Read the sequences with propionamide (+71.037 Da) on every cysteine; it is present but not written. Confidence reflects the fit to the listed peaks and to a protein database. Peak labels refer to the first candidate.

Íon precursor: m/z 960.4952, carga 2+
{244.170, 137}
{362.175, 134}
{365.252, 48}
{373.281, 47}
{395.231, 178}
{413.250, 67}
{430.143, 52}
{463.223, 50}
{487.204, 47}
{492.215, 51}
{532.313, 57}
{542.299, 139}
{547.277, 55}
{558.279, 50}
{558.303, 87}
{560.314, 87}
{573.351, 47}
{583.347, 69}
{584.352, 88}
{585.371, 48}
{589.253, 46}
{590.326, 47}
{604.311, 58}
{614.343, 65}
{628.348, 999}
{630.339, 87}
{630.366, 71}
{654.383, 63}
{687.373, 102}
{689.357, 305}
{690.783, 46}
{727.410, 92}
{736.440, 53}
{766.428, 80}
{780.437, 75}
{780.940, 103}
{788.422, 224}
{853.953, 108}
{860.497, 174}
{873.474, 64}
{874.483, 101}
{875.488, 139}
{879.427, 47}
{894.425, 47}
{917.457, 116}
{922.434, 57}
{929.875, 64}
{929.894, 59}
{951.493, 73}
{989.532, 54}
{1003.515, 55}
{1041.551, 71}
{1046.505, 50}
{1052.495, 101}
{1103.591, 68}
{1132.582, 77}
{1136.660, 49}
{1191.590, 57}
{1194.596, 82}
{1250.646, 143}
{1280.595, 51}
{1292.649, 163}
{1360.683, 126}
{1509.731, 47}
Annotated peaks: 244.170: y_2, 395.231: b_4-H2O, 487.204: internal-EVEE, 532.313: a_5, 542.299: b_5-H2O, 558.279: y_9-NH3++, 560.314: b_5, 628.348: y_5, 687.373: internal-PITFEV, 689.357: b_6, 727.410: y_6, 788.422: b_7, 874.483: y_7, 917.457: b_8, 951.493: precursor-H2O++, 1003.515: y_8, 1046.505: b_9, 1132.582: y_9, 1292.649: b_11, 1360.683: y_11
Potential peptides:
#1 TPITFEVEEFVPCIPK (prob. 98%)
Modified residues: only the fixed ones
Mass error: +0.4 ppm
Explained intensity: 50%
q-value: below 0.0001
Source protein: Dedicator of cytokinesis protein 9 (DOCK9, Q9BZ29)

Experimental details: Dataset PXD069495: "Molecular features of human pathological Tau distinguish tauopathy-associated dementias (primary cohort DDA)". The sample under study is from Homo sapiens. Experimental condition: material: cerebral cortex; clinical group: Alzheimer disease; extract: sarkosyl-insoluble fraction. The proteins were cleaved with trypsin. MS used: timsTOF Pro.